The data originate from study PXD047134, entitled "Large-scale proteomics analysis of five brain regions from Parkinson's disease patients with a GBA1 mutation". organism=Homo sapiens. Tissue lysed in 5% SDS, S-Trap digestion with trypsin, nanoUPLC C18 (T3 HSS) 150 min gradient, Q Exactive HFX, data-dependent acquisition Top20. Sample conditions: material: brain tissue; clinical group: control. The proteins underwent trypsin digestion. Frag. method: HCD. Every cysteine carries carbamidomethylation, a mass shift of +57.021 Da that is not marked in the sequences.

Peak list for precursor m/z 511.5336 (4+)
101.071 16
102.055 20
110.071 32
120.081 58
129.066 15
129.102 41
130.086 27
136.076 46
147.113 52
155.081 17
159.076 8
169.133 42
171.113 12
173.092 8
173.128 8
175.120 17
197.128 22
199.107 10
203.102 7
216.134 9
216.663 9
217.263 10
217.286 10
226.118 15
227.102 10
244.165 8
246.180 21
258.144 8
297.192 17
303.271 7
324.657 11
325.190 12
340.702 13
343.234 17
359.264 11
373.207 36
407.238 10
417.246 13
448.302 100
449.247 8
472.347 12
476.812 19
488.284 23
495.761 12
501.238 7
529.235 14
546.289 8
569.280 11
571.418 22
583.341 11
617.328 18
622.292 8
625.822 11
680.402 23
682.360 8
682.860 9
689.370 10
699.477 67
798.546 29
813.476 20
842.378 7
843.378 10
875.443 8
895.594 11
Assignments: 147.113 is y1+; 373.207 is y3+; 583.341 is y5+; 680.402 is y6+; 340.702 is y6++; 216.134 is b2+; 569.280 is b10++; 625.822 is b11++; 682.360 is b12++; 129.102 is y1-H2O+; 130.086 is y1-NH3+; 258.144 is y2-H2O+; 199.107 is b2-NH3+; 449.247 is internal PTHL; 101.071 is Imm-Q; 102.055 is Imm-E; 110.071 is Imm-H; 682.860 is b12++ 13C
What it could be: {"SKLEESQPTHLIPPLPEK": "strong"}
Modified residues: none
Molecular formula: C92H151N23O29
Theoretical neutral mass: 2042.1048 Da
Intensity explained: 29%
Bond coverage: 7 of 17
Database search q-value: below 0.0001
Neutral mass: 2042.105 Da
Stretches of unproven order: S1-K2, L3-H10, P14-L15, P16-E17
Apparently also in the isolation window: AGPVQVLIVK (2+, m/z 512.33): 129.066 is b2+; 226.118 is b3+; 246.180 is y2+; 359.264 is y3+; 472.347 is y4+; 571.418 is y5+; 699.477 is y6+; 798.546 is y7+; 895.594 is y8+